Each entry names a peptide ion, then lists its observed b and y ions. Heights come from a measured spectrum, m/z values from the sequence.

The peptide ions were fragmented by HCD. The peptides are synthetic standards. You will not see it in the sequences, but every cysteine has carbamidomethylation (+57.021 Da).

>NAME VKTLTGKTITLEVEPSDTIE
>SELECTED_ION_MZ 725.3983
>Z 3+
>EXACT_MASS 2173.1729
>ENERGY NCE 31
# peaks
1513.8835;0.480 b14
1384.8409;0.180 b13
1285.7726;0.150 b12
1156.7300;0.140 b11
957.5251;0.400 b18^2+
942.5983;0.120 b9
907.0013;0.350 b17^2+
849.4879;0.080 b16^2+
829.5142;0.070 b8
805.9718;0.090 b15^2+
757.4454;0.990 b14^2+
692.9241;0.550 b13^2+
661.3039;0.140 y6
643.3900;0.360 b12^2+
578.8687;0.070 b11^2+
543.3501;0.110 b5
522.3266;0.060 b10^2+
442.3024;0.060 b4
329.2183;0.110 b3
261.1445;0.450 y2
228.1707;0.280 b2
148.0604;1.000 y1

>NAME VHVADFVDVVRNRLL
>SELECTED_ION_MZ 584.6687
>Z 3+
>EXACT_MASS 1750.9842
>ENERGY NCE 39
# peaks
984.5949;0.020 y8
869.5679;0.020 y7
826.9652;0.030 y14^2+
758.4357;0.810 y13^2+
708.9016;0.740 y12^2+
673.3830;0.130 y11^2+
669.3355;0.020 b6
615.8695;0.570 y10^2+
542.3353;0.030 y9^2+
515.3300;0.060 y4
492.8011;0.030 y8^2+
435.2876;0.520 y7^2+
401.2871;0.020 y3
385.7534;0.020 y6^2+
336.2030;0.150 b3
245.1860;0.020 y2
237.1346;1.000 b2
132.1019;0.030 y1

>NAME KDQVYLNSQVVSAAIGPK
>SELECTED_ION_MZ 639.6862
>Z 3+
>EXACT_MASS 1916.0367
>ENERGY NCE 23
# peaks
1175.6055;0.090 b10
1076.5371;0.230 b9
1056.6047;0.020 y11
969.5728;0.040 y10
948.4785;0.060 b8
861.4465;0.140 b7
841.5142;0.390 y9
837.4647;0.010 y16^2+
752.3937;0.030 b14^2+
747.4036;0.180 b6
742.4457;1.000 y8
723.9012;0.020 y14^2+
681.3566;0.060 b12^2+
643.3774;0.730 y7
642.3695;0.020 y13^2+
637.8406;0.070 b11^2+
634.3195;0.280 b5
588.3064;0.320 b10^2+
585.8275;0.020 y12^2+
556.3453;0.150 y6
538.7722;0.180 b9^2+
528.8060;0.040 y11^2+
485.3082;0.080 y5
474.7429;0.160 b8^2+
471.2562;0.140 b4
431.2269;0.050 b7^2+
421.2607;0.040 y9^2+
414.2711;0.020 y4
374.2054;0.020 b6^2+
372.1878;0.020 b3
371.7265;0.100 y8^2+
301.1870;0.090 y3
244.1656;0.030 y2
147.1128;0.010 y1

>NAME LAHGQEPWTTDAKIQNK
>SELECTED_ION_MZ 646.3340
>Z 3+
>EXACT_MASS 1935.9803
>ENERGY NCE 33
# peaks
1307.6014;0.050 b12
1301.6848;0.110 y11
1204.6321;0.060 y10
1020.4897;0.060 b9
1018.5527;0.490 y9
919.4421;0.210 b8
917.5051;0.670 y8
876.9368;0.090 y15^2+
816.4574;0.440 y7
808.4073;0.150 y14^2+
733.3628;0.230 b7
701.4304;0.460 y6
654.3044;0.060 b12^2+
651.3461;0.310 y11^2+
636.3100;1.000 b6
510.7485;0.050 b9^2+
509.7800;0.120 y9^2+
507.2674;0.270 b5
502.2984;0.400 y4
460.2247;0.070 b8^2+
459.2562;0.190 y8^2+
408.7323;0.070 y7^2+
389.2143;0.180 y3
379.2088;0.090 b4
367.1850;0.370 b7^2+
351.2189;0.270 y6^2+
322.1874;0.450 b3
318.6586;0.040 b6^2+
261.1557;0.270 y2
147.1128;0.320 y1

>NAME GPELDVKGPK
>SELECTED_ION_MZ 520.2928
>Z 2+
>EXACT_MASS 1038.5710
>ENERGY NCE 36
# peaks
885.5040;0.890 y8
796.4199;0.030 b8
756.4614;1.000 y7
739.3985;0.030 b7
643.3774;0.930 y6
611.3035;0.030 b6
528.3504;0.460 y5
512.2351;0.040 b5
491.7820;0.390 y9^2+
443.2556;0.010 y8^2+
429.2820;0.330 y4
397.2082;0.050 b4
301.1870;0.710 y3
284.1241;0.750 b3
244.1656;0.170 y2
155.0815;0.920 b2
147.1128;0.070 y1

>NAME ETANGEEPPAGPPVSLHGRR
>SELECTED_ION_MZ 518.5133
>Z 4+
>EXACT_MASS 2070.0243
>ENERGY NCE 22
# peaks
828.3370;0.020 b8
735.4022;0.010 y14^2+
731.2842;0.150 b7
670.8809;0.290 y13^2+
648.0012;0.020 y19^3+
622.3546;0.630 y12^2+
614.3186;0.010 y18^3+
602.2416;0.050 b6
573.8282;0.200 y11^2+
538.3096;0.180 y10^2+
473.1991;0.020 b5
461.2725;0.040 y8^2+
447.5897;1.000 y13^3+
415.2388;0.110 y12^3+
359.2088;0.020 y10^3+
340.2017;0.040 y9^3+
231.0975;0.010 b2

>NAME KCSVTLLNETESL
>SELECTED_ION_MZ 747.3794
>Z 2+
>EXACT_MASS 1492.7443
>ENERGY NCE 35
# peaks
1275.6249;0.040 b11
1146.5823;0.060 b10
1045.5347;0.170 b9
918.4778;0.020 y8
916.4921;0.250 b8
802.4492;0.630 b7
692.3098;0.020 y6
689.3651;0.700 b6
576.2810;0.200 b5
573.7948;0.050 b10^2+
523.2710;0.120 b9^2+
475.2333;0.190 b4
458.7497;0.020 b8^2+
449.2242;0.050 y4
401.7282;0.050 b7^2+
376.1649;0.050 b3
348.1765;0.040 y3
345.1862;0.020 b6^2+
289.1329;0.110 b2
219.1339;1.000 y2
132.1019;0.460 y1

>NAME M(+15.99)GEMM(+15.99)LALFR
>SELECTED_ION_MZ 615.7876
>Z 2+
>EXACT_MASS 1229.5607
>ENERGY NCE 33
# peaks
1083.5326;0.240 y9
1026.5111;0.170 y8
897.4685;0.760 y7
796.3038;0.020 b7
766.4280;0.560 y6
725.2667;0.040 b6
619.3926;0.930 y5
612.1826;0.070 b5
542.2699;0.070 y9^2+
506.3085;1.000 y4
465.1472;0.130 b4
449.2379;0.120 y7^2+
435.2714;0.660 y3
383.7177;0.060 y6^2+
334.1067;0.850 b3
322.1874;0.520 y2
205.0641;0.860 b2
175.1190;0.430 y1

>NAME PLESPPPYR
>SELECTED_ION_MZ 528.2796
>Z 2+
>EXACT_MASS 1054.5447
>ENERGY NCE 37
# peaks
958.4993;0.470 y8
845.4152;1.000 y7
716.3726;0.800 y6
629.3406;0.900 y5
532.2878;0.360 y4
524.2715;0.010 b5
435.2350;0.110 y3
427.2187;0.080 b4
340.1867;0.190 b3
315.1739;0.110 y5^2+
266.6476;0.060 y4^2+
211.1441;0.530 b2
175.1190;0.130 y1

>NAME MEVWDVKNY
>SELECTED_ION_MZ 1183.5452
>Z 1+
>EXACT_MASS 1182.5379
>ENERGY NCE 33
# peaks
1002.4713;0.160 b8
923.4622;0.040 y7
888.4284;0.020 b7
824.3937;0.080 y6
760.3334;0.200 b6
661.2650;0.730 b5
638.3144;0.110 y5
546.2381;0.190 b4
523.2875;0.220 y4
424.2191;0.580 y3
360.1588;0.890 b3
296.1241;0.170 y2
261.0904;1.000 b2
182.0812;0.010 y1

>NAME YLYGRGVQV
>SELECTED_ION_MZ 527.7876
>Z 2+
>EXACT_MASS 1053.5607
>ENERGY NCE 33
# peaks
937.4890;0.040 b8
891.5047;0.150 y8
809.4304;0.060 b7
778.4206;1.000 y7
710.3621;0.020 b6
615.3573;0.190 y6
277.1547;0.130 b2
246.1448;0.020 y2
118.0863;0.030 y1

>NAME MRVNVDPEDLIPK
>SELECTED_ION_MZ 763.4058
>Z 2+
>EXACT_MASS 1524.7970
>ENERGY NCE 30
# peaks
1282.6460;0.610 b11
1169.5619;0.370 b10
1056.4779;0.460 b9
941.4509;0.030 b8
811.4560;0.070 y7
715.3556;0.660 b6
600.3286;0.040 b5
585.2846;0.050 b10^2+
528.7426;0.120 b9^2+
470.3337;0.020 y4
357.2496;0.040 y3
244.1656;1.000 y2
147.1128;0.110 y1

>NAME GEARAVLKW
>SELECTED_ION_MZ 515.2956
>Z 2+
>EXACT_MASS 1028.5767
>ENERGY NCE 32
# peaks
843.5200;0.100 y7
825.4941;0.570 b8
697.3992;1.000 b7
584.3151;0.330 b6
485.2467;0.040 b5
446.2762;0.020 y3
422.2636;0.190 y7^2+
414.2096;0.040 b4
413.2507;0.030 b8^2+
333.1921;0.170 y2
292.6612;0.010 b6^2+
205.0972;0.290 y1
187.0713;0.030 b2